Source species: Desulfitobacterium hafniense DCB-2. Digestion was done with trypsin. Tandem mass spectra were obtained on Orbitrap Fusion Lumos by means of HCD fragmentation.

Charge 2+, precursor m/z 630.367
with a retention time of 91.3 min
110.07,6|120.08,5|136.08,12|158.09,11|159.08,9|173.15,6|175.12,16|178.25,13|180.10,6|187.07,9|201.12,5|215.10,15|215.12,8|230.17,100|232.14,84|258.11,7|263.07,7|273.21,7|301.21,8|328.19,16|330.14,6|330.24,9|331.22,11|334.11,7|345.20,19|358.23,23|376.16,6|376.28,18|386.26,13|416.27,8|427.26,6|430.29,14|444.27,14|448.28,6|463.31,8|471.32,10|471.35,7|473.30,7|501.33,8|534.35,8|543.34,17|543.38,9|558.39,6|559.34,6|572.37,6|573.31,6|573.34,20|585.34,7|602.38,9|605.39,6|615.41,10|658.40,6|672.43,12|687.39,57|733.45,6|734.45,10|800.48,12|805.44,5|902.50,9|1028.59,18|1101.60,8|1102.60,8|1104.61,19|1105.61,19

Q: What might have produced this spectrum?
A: {"[TMT6plex]-QLTDILDGR": "99%"}

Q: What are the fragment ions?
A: y1-NH3 at 158.09; y1 at 175.12; y2-NH3 at 215.12; tag ion at 230.17; y2 at 232.14; y3-NH3 at 330.14; a1 at 330.24; b1 at 358.23; b2 at 471.32; b3 at 572.37; y5 at 573.34; b4 at 687.39; b5 at 800.48; y8 at 902.50; b7 at 1028.59

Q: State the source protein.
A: Cobalamin synthesis protein P47K (Dhaf_1916, B8FR41), residues 129 to 137.

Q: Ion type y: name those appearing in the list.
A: y1, y2, y5 and y8.

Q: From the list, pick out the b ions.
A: b1, b2, b3, b4, b5 and b7.

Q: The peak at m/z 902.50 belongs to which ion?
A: m/z 902.50 = y8; the last 8 residues (LTDILDGR), charge 1+.